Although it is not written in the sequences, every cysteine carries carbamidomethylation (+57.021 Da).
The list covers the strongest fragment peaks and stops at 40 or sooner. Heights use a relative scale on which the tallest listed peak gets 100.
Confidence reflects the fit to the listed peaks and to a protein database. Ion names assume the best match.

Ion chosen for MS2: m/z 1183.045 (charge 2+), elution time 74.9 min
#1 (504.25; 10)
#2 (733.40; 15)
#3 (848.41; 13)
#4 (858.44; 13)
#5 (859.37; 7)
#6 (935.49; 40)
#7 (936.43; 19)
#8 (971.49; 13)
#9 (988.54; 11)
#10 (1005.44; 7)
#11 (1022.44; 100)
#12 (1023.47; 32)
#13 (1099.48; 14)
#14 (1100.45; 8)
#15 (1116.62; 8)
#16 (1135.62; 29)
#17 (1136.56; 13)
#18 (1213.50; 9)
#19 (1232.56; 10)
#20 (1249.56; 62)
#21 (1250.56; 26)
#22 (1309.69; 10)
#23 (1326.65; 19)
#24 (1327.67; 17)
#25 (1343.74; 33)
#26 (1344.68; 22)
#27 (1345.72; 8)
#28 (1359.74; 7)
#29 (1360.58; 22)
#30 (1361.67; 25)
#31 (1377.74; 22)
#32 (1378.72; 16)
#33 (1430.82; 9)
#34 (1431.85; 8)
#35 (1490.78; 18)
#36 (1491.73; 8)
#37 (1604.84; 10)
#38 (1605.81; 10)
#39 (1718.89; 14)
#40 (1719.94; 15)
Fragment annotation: 504.25 (y4); 733.40 (y6); 848.41 (y7); 935.49 (y8); 1022.44 (y9); 1135.62 (y10); 1249.56 (y11); 1377.74 (y12); 1490.78 (y13); 1604.84 (y14); 1718.89 (y15); 988.54 (b8); 1116.62 (b9); 1343.74 (b11); 1430.82 (b12); 1005.44 (y9-NH3); 1232.56 (y11-NH3); 1359.74 (y12-H2O); 1360.58 (y12-NH3); 858.44 (b7-NH3); 971.49 (b8-NH3); 1099.48 (b9-NH3); 1326.65 (b11-NH3); 859.37 (b7-NH3 13C); 936.43 (y8 13C); 1023.47 (y9 13C); 1100.45 (b9-NH3 13C); 1136.56 (y10 13C); 1250.56 (y11 13C); 1327.67 (b11-NH3 13C); 1344.68 (b11 13C); 1378.72 (y12 13C); 1431.85 (b12 13C); 1491.73 (y13 13C); 1605.81 (y14 13C); 1719.94 (y15 13C)
Sequence: LQEFENNLQNLSSDNDLEDK - 99%
Explained intensity: 93%
Backbone bonds with an ion: 11 of 19
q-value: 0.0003
Protein's organism: Mesomycoplasma hyopneumoniae
Residues whose order the peaks leave open: L1-E5, N15-D16, L17-K20

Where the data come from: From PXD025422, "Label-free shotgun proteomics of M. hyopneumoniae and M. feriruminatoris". Species in the dataset: Mesomycoplasma hyopneumoniae 232 and Mycoplasma feriruminatoris. Sample conditions: strain: 232; material: cells; medium: Hayflick medium without glucose with 0.5% sodium pyruvate; time: 48 h growth. Proteolytic enzyme: trypsin. Instrument: LTQ Orbitrap Velos, CID. The fragment scans are low resolution (about ±0.5 m/z).